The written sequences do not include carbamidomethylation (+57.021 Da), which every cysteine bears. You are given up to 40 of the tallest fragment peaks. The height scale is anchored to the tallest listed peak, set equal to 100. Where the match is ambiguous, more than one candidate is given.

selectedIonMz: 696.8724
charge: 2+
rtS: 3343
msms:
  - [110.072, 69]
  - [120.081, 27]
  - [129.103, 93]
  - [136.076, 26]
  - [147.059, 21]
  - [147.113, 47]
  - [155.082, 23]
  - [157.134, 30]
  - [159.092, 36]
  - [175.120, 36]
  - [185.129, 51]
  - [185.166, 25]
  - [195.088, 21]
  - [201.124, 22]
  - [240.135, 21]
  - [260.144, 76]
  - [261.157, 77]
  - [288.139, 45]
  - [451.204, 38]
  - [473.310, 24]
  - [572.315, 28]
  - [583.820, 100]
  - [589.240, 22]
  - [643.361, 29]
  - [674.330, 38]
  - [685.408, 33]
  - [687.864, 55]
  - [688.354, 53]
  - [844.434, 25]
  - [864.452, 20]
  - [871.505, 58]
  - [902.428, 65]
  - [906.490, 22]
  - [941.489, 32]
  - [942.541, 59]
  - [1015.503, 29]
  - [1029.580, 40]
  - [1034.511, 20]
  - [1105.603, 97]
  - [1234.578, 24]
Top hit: EPHGWVVDLVNK
Confidence: high
Modifications: none
Elemental formula: C64H97N17O18
Monoisotopic mass: 1391.7197 Da
Precursor mass error: +7.5 ppm
Explained intensity: 41%
Protein: Ubiquitin carboxyl-terminal hydrolase 24 (USP24, Q9UPU5)
Position in protein: 276-287
Protein's organism: Homo sapiens
Order not shown by the fragments: E1-P2, G4-D8, L9-V10
Annotated peaks:
110.072 imm. H
129.103 y1-H2O
147.113 y1
159.092 imm. W
261.157 y2
473.310 y4
583.820 y10++
687.864 p-H2O++
688.354 p-NH3++
902.428 b8-H2O
1015.503 b9-H2O
1029.580 y9

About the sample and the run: Sample organism: Homo sapiens. Sample details: strain: HEK293T; material: cells; genotype: overexpression of Flag-tagged human RIPK1; treatment: anti-Flag pull-down of Flag-RIPK1; extract: anti-Flag immunoprecipitate, in-gel tryptic digest. Proteins were proteolysed with trypsin. Spectra from Orbitrap Fusion, fragmentation method HCD.